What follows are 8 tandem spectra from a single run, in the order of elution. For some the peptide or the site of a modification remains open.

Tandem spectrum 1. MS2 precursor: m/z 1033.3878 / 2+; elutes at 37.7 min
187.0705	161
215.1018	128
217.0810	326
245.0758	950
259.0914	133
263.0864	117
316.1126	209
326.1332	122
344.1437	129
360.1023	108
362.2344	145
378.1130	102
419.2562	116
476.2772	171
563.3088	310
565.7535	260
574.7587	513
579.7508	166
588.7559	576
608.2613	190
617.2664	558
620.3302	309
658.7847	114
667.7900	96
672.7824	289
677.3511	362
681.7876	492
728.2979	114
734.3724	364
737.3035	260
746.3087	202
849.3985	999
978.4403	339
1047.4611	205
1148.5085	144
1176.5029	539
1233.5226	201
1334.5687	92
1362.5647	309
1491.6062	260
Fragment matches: 263.0864 y2 +ED | 378.1130 y3 +D | 362.2344 b1 +(tmtpro)-G | 419.2562 b2 +G | 476.2772 b3 +G | 563.3088 b4 +S | 620.3302 b5 +G | 677.3511 b6 +G | 734.3724 b7 +G | 849.3985 b8 +D | 978.4403 b9 +E | 245.0758 y2-H2O | 360.1023 y3-H2O | 1047.4611 b10-H3PO4 | 1176.5029 b11-H3PO4 | 1233.5226 b12-H3PO4 | 1362.5647 b13-H3PO4 | 1491.6062 b14-H3PO4 | 187.0705 int. EG | 215.1018 int. VD | 259.0914 int. EE | 316.1126 int. EGE | 326.1332 int. EVD-H2O | 344.1437 int. EVD
Top hit: (tmtpro)-GGGSGGGDES(ph)EGEEVDED
Assignment confidence: confident, 99%
Modified residues: a TMTpro tag on the N-terminus and phosphorylation on S10
Calculated mass: 2064.7606 Da
Mass error: +0.2 ppm
Precursor neutral mass: 2064.761 Da

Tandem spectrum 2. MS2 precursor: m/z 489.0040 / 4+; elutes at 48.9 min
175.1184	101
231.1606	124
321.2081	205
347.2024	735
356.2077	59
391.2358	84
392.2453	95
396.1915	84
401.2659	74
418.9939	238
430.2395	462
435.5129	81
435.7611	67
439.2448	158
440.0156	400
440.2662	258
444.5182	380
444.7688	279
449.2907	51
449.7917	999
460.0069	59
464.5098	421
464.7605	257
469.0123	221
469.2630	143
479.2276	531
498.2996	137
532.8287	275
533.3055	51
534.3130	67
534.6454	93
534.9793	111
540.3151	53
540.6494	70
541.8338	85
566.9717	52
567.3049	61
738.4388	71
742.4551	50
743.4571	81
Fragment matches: 175.1184 y1 +R | 401.2659 y4^2+ +PPK(tmtpro) | 449.7917 y5^2+ +P | 231.1606 b1^2+ +(tmtpro)-R | 396.1915 b3^2+ +YS(ph) | 532.8287 y7-H3PO4^2+ | 347.2024 b3-H3PO4^2+ | 479.2276 b5-H3PO4^2+ | 464.5098 precursor-H3PO4^4+ | 464.7605 precursor-H3PO4^4+ isotope
Top hit: (tmtpro)-RYS(ph)PS(ph)PPPK(tmtpro)R
Assignment confidence: fairly confident, 95%
Modified residues: a TMTpro tag on the N-terminus, phosphorylation on S3, phosphorylation on S5 and a TMTpro tag on K9
Calculated mass: 1951.9931 Da
Mass error: -3.2 ppm
Precursor neutral mass: 1951.987 Da

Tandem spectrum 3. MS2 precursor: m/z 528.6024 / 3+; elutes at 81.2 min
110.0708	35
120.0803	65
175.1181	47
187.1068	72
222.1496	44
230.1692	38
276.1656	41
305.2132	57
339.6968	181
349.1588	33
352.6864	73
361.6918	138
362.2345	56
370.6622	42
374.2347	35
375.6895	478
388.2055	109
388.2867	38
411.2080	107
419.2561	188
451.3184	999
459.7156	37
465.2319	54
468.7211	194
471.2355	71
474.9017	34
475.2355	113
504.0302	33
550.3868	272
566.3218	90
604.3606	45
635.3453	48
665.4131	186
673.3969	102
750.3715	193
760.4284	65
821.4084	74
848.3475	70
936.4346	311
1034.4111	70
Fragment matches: 451.3184 y1 +K(tmtpro) | 550.3868 y2 +V | 665.4131 y3 +D | 362.2345 b1 +(tmtpro)-G | 419.2561 b2 +G | 566.3218 b3 +F | 848.3475 b5 +S(ph)D | 1034.4111 b7 +AD | 635.3453 b4-H3PO4 | 750.3715 b5-H3PO4 | 821.4084 b6-H3PO4 | 936.4346 b7-H3PO4 | 120.0803 F immonium | 305.2132 intact tag
Top hit: (tmtpro)-GGFS(ph)DADVK(tmtpro)
Assignment confidence: confident, 99%
Modified residues: a TMTpro tag on the N-terminus, phosphorylation on S4 and a TMTpro tag on K9
Calculated mass: 1582.7889 Da
Mass error: -2.2 ppm
Precursor neutral mass: 1582.785 Da

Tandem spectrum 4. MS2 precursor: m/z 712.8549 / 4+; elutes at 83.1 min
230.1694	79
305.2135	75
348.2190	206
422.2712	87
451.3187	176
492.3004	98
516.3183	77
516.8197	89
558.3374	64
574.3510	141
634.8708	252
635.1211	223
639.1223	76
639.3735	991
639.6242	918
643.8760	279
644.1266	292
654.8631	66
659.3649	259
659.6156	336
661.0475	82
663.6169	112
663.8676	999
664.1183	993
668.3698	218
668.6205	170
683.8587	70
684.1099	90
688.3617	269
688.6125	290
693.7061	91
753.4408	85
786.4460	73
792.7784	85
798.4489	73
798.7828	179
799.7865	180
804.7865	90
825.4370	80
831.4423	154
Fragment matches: 451.3187 y1 +K(tmtpro) | 753.4408 y4 +SSQ | 786.4460 y9-H3PO4^2+ | 574.3510 b3-H3PO4 | 422.2712 b5-H3PO4^2+ | 688.3617 precursor-H3PO4^4+ | 305.2135 intact tag | 688.6125 precursor-H3PO4^4+ isotope
Top hit: (tmtpro)-LSS(ph)LRAS(ph)TS(ph)K(tmtpro)SESSQK(tmtpro)
Assignment confidence: doubtful, 20%
Next best: (tmtpro)-LSS(ph)LRAS(ph)TSK(tmtpro)S(ph)ESSQK(tmtpro) (doubtful, 15%); (tmtpro)-LS(ph)SLRAS(ph)TS(ph)K(tmtpro)SESSQK(tmtpro) (doubtful, 10%); (tmtpro)-LSS(ph)LRAS(ph)T(ph)SK(tmtpro)SESSQK(tmtpro) (doubtful, 10%)
Precursor neutral mass: 2847.390 Da

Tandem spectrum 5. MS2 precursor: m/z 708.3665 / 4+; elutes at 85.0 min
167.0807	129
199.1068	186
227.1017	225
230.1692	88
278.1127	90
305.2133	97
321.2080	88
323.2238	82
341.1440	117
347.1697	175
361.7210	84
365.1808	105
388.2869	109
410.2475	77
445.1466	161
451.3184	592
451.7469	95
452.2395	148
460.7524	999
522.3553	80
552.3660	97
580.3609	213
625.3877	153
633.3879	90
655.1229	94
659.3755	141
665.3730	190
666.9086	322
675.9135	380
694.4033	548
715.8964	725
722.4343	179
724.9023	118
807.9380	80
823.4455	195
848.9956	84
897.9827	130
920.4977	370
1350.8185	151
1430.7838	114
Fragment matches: 451.3184 y1 +K(tmtpro) | 580.3609 y2 +E | 694.4033 y3 +N | 823.4455 y4 +E | 920.4977 y5 +P | 460.7524 y5^2+ | 724.9023 b8^2+ | 451.7469 y5-H2O^2+ | 452.2395 y5-NH3^2+ | 625.3877 b7-H3PO4^2+ | 665.3730 b7-H2O^2+ | 1350.8185 b8-H3PO4 | 1430.7838 b8-H2O | 675.9135 b8-H3PO4^2+ | 715.8964 b8-H2O^2+ | 807.9380 b10-H3PO4^2+ | 199.1068 int. TP | 227.1017 int. PE | 341.1440 int. PEN | 305.2133 intact tag
Top hit: (tmtpro)-K(tmtpro)GSLS(ph)SVTPS(ph)PTPENEK(tmtpro)
Assignment confidence: doubtful, 30%
Next best: (tmtpro)-K(tmtpro)GSLSS(ph)VTPS(ph)PTPENEK(tmtpro) (doubtful, 30%); (tmtpro)-K(tmtpro)GS(ph)LSSVTPS(ph)PTPENEK(tmtpro) (doubtful, 20%)
Precursor neutral mass: 2829.437 Da

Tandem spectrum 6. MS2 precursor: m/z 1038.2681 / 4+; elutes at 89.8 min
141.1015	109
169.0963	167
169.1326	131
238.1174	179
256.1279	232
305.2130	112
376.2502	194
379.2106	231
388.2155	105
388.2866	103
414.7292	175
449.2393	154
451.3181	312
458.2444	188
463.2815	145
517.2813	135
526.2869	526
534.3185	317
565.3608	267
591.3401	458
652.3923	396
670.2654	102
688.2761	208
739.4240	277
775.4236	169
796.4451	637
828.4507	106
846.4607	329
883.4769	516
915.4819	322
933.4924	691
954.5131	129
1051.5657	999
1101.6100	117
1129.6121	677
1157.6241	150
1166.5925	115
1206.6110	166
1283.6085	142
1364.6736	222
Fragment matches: 451.3181 y1 +K(tmtpro) | 565.3608 y2 +N | 652.3923 y3 +S | 739.4240 y4 +S | 796.4451 y5 +G | 883.4769 y6 +S | 954.5131 y7 +A | 1051.5657 y8 +P | 526.2869 y8^2+ | 1166.5925 y9 +D | 376.2502 b1 +(tmtpro)-A | 463.2815 b2 +S | 534.3185 b3 +A | 591.3401 b4 +G | 775.4236 b6 +PS | 846.4607 b7 +A | 933.4924 b8 +S | 1129.6121 b10 +PV | 1206.6110 b23^2+ | 517.2813 y8-H2O^2+ | 828.4507 b7-H2O | 915.4819 b8-H2O | 1157.6241 b23-H3PO4^2+ | 141.1015 int. AP-CO | 169.0963 int. AP | 238.1174 int. PSA-H2O | 256.1279 int. PSA | 305.2130 intact tag
Top hit: (tmtpro)-ASAGPSASPVPSAPSS(ph)PRPAAALPASESTDPASGSSNK(tmtpro)
Assignment confidence: tentative, 55%
Next best: (tmtpro)-ASAGPSASPVPSAPS(ph)SPRPAAALPASESTDPASGSSNK(tmtpro) (doubtful, 15%); (tmtpro)-ASAGPSASPVPS(ph)APSSPRPAAALPASESTDPASGSSNK(tmtpro) (doubtful, 10%)
Precursor neutral mass: 4149.043 Da

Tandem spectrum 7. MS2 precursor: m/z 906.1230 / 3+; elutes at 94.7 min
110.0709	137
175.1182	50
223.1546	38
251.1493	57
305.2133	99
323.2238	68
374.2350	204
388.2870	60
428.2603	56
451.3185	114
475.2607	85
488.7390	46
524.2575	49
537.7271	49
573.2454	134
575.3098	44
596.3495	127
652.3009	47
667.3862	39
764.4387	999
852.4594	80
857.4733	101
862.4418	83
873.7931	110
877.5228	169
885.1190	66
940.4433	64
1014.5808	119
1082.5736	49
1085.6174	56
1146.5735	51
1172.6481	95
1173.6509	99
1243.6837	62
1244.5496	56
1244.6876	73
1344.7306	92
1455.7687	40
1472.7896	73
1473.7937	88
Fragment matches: 175.1182 y1 +R | 428.2603 y4 +PVG | 596.3495 y6 +PA | 667.3862 y7 +A | 764.4387 y8 +P | 877.5228 y9 +L | 1014.5808 y10 +H | 1085.6174 y11 +A | 1172.6481 y12 +S | 1243.6837 y13 +A | 1344.7306 y14 +T | 1472.7896 y15 +Q | 1244.5496 b8 | 1455.7687 y15-NH3 | 652.3009 b3-H2O | 1146.5735 b8-H3PO4 | 223.1546 int. HL-CO | 251.1493 int. HL | 110.0709 H immonium | 305.2133 intact tag | 1173.6509 y12 isotope | 1244.6876 y13 isotope | 1473.7937 y15 isotope
Top hit: (tmtpro)-S(ph)PTM(ox)EQAVQTASAHLPAPAPVGR
Assignment confidence: confident, 99%
Modified residues: a TMTpro tag on the N-terminus, phosphorylation on S1 and oxidation on M4
Calculated mass: 2715.3376 Da
Mass error: +3.5 ppm
Precursor neutral mass: 2715.347 Da

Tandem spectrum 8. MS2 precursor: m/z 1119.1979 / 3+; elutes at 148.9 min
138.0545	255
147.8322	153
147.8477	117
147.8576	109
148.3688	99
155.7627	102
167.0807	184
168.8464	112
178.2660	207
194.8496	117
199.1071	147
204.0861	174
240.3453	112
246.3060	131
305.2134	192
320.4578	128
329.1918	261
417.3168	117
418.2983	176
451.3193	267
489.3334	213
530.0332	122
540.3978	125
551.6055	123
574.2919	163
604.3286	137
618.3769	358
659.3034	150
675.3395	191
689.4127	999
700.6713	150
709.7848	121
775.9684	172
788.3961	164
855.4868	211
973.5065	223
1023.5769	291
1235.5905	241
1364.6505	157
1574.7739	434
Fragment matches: 329.1918 y3 +PGR | 574.2919 y6 +SAS | 675.3395 y7 +T | 973.5065 y10 +GLQ | 1235.5905 y12 +DF | 1364.6505 y13 +E | 1574.7739 y15 +PL | 418.2983 b1 +(tmtpro)-L | 489.3334 b2 +A | 618.3769 b3 +E | 689.4127 b4 +A | 855.4868 b6-H3PO4 | 1023.5769 b8-H3PO4 | 199.1071 int. PT | 659.3034 int. PLEDFG | 305.2134 intact tag
Top hit: (tmtpro)-LAEAPS(ph)PAPTPSPT(ph)PLEDFGLQTSASPGR
Assignment confidence: doubtful, 35%
Next best: (tmtpro)-LAEAPS(ph)PAPTPS(ph)PTPLEDFGLQTSASPGR (doubtful, 35%); (tmtpro)-LAEAPS(ph)PAPT(ph)PSPTPLEDFGLQTSASPGR (doubtful, 20%)
Precursor neutral mass: 3354.572 Da

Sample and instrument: Sample conditions: fraction: 1. The protease here was trypsin. Fragmentation was done with HCD.